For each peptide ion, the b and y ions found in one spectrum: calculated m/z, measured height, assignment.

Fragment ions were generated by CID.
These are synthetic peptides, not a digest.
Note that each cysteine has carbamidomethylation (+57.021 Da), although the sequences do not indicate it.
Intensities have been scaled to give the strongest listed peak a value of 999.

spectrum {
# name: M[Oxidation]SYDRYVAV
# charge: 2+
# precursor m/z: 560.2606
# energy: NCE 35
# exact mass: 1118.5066
m/z (Th)	abundance	annotation
189.123	173	y2
235.075	29	b2
288.192	14	y3
304.182	1	y5++
335.137	2	b5++
398.138	28	b3
416.668	64	b6++
443.227	44	y7++
451.255	9	y4
466.203	227	b7++
486.743	3	y8++
501.721	999	b8++
513.165	14	b4
607.356	18	y5
669.266	23	b5
722.383	45	y6
832.329	84	b6
885.446	42	y7
931.398	548	b7
972.479	8	y8
1002.435	108	b8
}

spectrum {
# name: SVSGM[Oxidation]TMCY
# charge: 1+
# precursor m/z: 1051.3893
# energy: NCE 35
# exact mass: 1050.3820
m/z (Th)	abundance	annotation
331.161	3	b4
342.112	86	y2
473.152	56	y3
478.197	71	b5
574.200	134	y4
579.244	122	b6
710.285	251	b7
721.235	110	y5
778.257	280	y6
865.289	999	y7
870.315	502	b8
964.357	19	y8
}

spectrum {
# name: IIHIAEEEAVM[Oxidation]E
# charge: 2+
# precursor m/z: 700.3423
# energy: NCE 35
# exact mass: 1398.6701
m/z (Th)	abundance	annotation
227.175	4	b2
295.096	591	y2
339.203	1	b6++
364.234	45	b3
394.164	150	y3
465.201	90	y4
468.245	3	b8++
477.318	52	b4
503.764	29	b9++
548.355	78	b5
553.298	179	b10++
587.258	18	y10++
594.244	79	y5
626.816	659	b11++
643.800	9	y11++
677.398	145	b6
723.287	50	y6
806.441	112	b7
852.329	49	y7
923.366	26	y8
935.483	222	b8
1006.520	375	b9
1036.450	12	y9
1105.589	999	b10
1173.509	13	y10
1252.624	44	b11
}

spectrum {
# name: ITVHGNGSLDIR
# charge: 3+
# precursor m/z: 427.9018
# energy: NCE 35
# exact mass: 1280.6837
m/z (Th)	abundance	annotation
144.605	4	y2++
175.119	20	y1
202.119	12	y3++
215.139	129	b2
226.137	14	b4++
254.648	5	b5++
258.661	109	y4++
288.203	760	y2
302.177	31	y5++
311.669	34	b6++
314.207	13	b3
330.687	12	y6++
340.180	15	b7++
383.696	114	b8++
387.709	3	y7++
403.230	391	y3
416.220	999	y8++
440.238	27	b9++
451.266	24	b4
484.749	59	y9++
497.751	737	b10++
508.288	13	b5
516.314	329	y4
534.283	813	y10++
554.293	8	b11++
584.807	783	y11++
603.346	36	y5
622.331	27	b6
660.367	32	y6
679.352	21	b7
766.384	101	b8
774.410	1	y7
831.432	13	y8
879.468	2	b9
968.491	1	y9
994.495	2	b10
}

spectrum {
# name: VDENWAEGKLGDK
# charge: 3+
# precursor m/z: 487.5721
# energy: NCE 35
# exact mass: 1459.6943
m/z (Th)	abundance	annotation
147.113	4	y1
160.084	1	y3++
215.103	95	b2
262.140	4	y2
280.674	2	y5++
309.184	31	y6++
319.161	7	y3
344.145	16	b3
373.706	17	y7++
409.224	28	y8++
432.245	13	y4
458.188	9	b4
502.264	61	y9++
559.285	87	y10++
600.288	8	b11++
617.362	22	y6
623.807	930	y11++
644.267	10	b5
657.802	12	b12++
681.320	999	y12++
715.305	5	b6
746.404	18	y7
817.441	11	y8
844.347	4	b7
901.369	1	b8
1003.521	2	y9
1029.464	1	b9
1117.564	1	y10
1199.569	1	b11
}

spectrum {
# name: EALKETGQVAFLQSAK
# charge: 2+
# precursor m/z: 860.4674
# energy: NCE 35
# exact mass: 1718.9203
m/z (Th)	abundance	annotation
305.182	63	y3
314.171	32	b3
432.253	1	y8++
433.241	44	y4
442.266	63	b4
478.756	3	b9++
514.275	9	b10++
524.793	2	y10++
546.325	163	y5
571.309	102	b5
587.809	32	b11++
644.351	32	b12++
672.356	110	b6
693.393	289	y6
703.886	437	y13++
708.380	2	b13++
729.378	88	b7
751.896	82	b14++
760.428	999	y14++
764.430	350	y7
787.415	32	b15++
795.946	420	y15++
863.499	13	y8
956.505	146	b9
991.557	103	y9
1027.542	142	b10
1048.579	388	y10
1149.626	636	y11
1174.610	99	b11
1278.669	644	y12
1287.694	91	b12
1406.764	46	y13
1415.753	60	b13
1502.785	34	b14
1519.848	23	y14
1573.822	30	b15
1590.885	4	y15
}

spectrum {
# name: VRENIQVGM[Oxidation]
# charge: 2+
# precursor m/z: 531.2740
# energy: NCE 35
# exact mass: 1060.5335
m/z (Th)	abundance	annotation
166.053	130	y1
223.075	514	y2
250.135	1	b4++
256.177	28	b2
306.677	1	b5++
322.143	404	y3
370.706	13	b6++
385.219	20	b3
448.751	60	b8++
450.202	324	y4
481.740	7	y8++
499.262	160	b4
563.286	41	y5
612.346	515	b5
677.329	11	y6
740.405	717	b6
806.371	45	y7
839.473	999	b7
896.495	299	b8
962.472	3	y8
}

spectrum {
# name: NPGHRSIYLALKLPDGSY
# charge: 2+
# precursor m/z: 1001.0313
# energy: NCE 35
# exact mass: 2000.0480
m/z (Th)	abundance	annotation
326.135	15	y3
406.183	15	b4
441.162	8	y4
482.261	12	y9++
538.214	652	y5
555.296	165	b10++
562.284	30	b5
611.838	145	b11++
620.335	19	y11++
649.316	22	b6
651.298	413	y6
675.886	131	b12++
676.877	12	y12++
720.393	13	y13++
732.428	709	b13++
762.401	111	b7
779.393	233	y7
780.954	78	b14++
798.443	8	y14++
838.468	812	b15++
866.973	152	y15++
866.978	152	b16++
892.477	179	y8
895.483	544	y16++
910.494	197	b17++
925.464	141	b8
944.010	202	y17++
963.515	136	y9
1038.548	226	b9
1076.599	58	y10
1109.585	332	b10
1222.669	465	b11
1239.662	106	y11
1350.764	752	b12
1352.746	27	y12
1439.778	27	y13
1463.848	999	b13
1560.901	1	b14
1595.879	23	y14
1732.938	12	y15
1732.949	12	b16
1789.960	9	y16
1887.012	1	y17
}

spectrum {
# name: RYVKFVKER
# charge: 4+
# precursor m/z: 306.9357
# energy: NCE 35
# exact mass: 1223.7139
m/z (Th)	abundance	annotation
144.757	3	y3+++
152.584	20	y2++
160.589	2	b2++
175.119	687	y1
177.780	1	y4+++
183.117	10	b4+++
210.124	4	b3++
216.632	56	y3++
226.803	72	y5+++
232.139	5	b5+++
265.162	14	b6+++
266.166	105	y4++
269.501	90	y6+++
274.171	19	b4++
302.524	249	y7+++
304.162	36	y2
320.172	632	b2
339.700	999	y5++
347.705	227	b5++
350.875	167	b8+++
356.878	173	y8+++
397.240	521	b6++
403.748	828	y6++
419.240	406	b3
432.257	292	y3
453.282	41	y7++
461.287	152	b7++
525.808	1	b8++
531.325	95	y4
534.814	17	y8++
547.335	151	b4
678.393	11	y5
694.404	6	b5
793.472	1	b6
}

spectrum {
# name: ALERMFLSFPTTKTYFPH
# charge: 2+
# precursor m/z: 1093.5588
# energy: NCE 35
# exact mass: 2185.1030
m/z (Th)	abundance	annotation
400.198	50	y3
470.272	93	b4
546.280	9	y9++
548.286	8	b9++
563.261	80	y4
601.313	49	b5
619.814	4	y10++
647.337	6	b11++
663.330	17	y11++
664.309	152	y5
748.381	152	b6
761.908	9	b13++
792.404	94	y6
793.406	34	y13++
812.432	80	b14++
861.465	518	b7
893.452	163	y7
893.963	163	b15++
936.977	410	y15++
948.497	478	b8
967.498	329	b16++
994.499	71	y8
1001.498	57	y16++
1016.024	243	b17++
1095.566	467	b9
1192.618	88	b10
1238.620	148	y10
1293.666	193	b11
1325.652	177	y11
1394.714	258	b12
1438.737	67	y12
1522.809	459	b13
1585.805	37	y13
1623.856	117	b14
1716.845	36	y14
1786.920	376	b15
1872.947	14	y15
1933.988	999	b16
}

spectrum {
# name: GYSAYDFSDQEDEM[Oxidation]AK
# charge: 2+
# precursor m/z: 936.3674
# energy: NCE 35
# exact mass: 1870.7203
m/z (Th)	abundance	annotation
308.124	19	b3
365.185	62	y3
379.161	36	b4
491.195	1	y8++
494.228	94	y4
542.225	85	b5
608.245	25	y10++
609.255	204	y5
657.251	111	b6
665.759	11	y11++
738.297	242	y6
747.290	133	y12++
782.809	131	y13++
804.320	241	b7
826.325	268	y14++
866.356	215	y7
891.352	116	b8
907.857	10	y15++
981.383	464	y8
1006.379	103	b9
1068.415	999	y9
1134.438	72	b10
1215.483	658	y10
1263.480	94	b11
1330.510	799	y11
1378.507	83	b12
1493.574	300	y12
1507.550	50	b13
1564.611	43	y13
1651.643	24	y14
1654.585	43	b14
1725.622	44	b15
}

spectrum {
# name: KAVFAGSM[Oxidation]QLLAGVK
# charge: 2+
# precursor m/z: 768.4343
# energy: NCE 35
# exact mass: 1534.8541
m/z (Th)	abundance	annotation
246.181	62	y2
299.208	110	b3
303.203	106	y3
331.187	16	b7++
374.240	280	y4
438.255	91	y8++
446.276	222	b4
468.734	29	b9++
481.771	36	y9++
487.324	200	y5
510.281	126	y10++
517.313	483	b5
525.276	121	b10++
545.800	82	y11++
574.335	224	b6
581.818	86	b11++
600.408	163	y6
617.337	139	b12++
619.334	266	y12++
645.847	248	b13++
661.367	275	b7
668.868	141	y13++
695.382	575	b14++
704.387	544	y14++
728.466	440	y7
808.402	74	b8
875.502	202	y8
936.461	116	b9
962.534	289	y9
1019.555	999	y10
1049.545	321	b10
1090.593	555	y11
1162.629	228	b11
1233.666	184	b12
1237.661	500	y12
1290.688	105	b13
1336.729	164	y13
1389.756	208	b14
1407.766	218	y14
}

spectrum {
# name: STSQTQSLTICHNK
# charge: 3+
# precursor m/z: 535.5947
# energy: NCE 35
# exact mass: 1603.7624
m/z (Th)	abundance	annotation
189.087	41	b2
261.156	5	y2
276.119	2	b3
279.626	2	y4++
336.168	2	y5++
398.215	12	y3
404.178	7	b4
443.234	10	y7++
505.225	20	b5
550.779	22	y9++
558.245	12	y4
601.303	92	y10++
633.284	11	b6
671.329	6	y5
672.814	8	b12++
708.849	999	y12++
720.316	3	b7
729.836	5	b13++
759.372	16	y13++
772.377	9	y6
885.461	1	y7
934.448	1	b9
972.493	2	y8
1047.532	1	b10
1100.552	1	y9
}

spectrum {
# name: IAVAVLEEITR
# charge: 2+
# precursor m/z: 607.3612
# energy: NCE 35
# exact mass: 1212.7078
m/z (Th)	abundance	annotation
175.119	39	y1
185.128	71	b2
276.167	276	y2
284.197	168	b3
355.234	263	b4
389.251	182	y3
430.248	10	y7++
454.302	501	b5
465.766	10	y8++
515.301	212	y9++
518.293	266	y4
550.819	13	y10++
567.386	433	b6
647.336	663	y5
696.429	176	b7
760.420	999	y6
825.472	151	b8
859.488	417	y7
930.525	373	y8
938.556	368	b9
1029.594	234	y9
1039.603	160	b10
1100.631	39	y10
}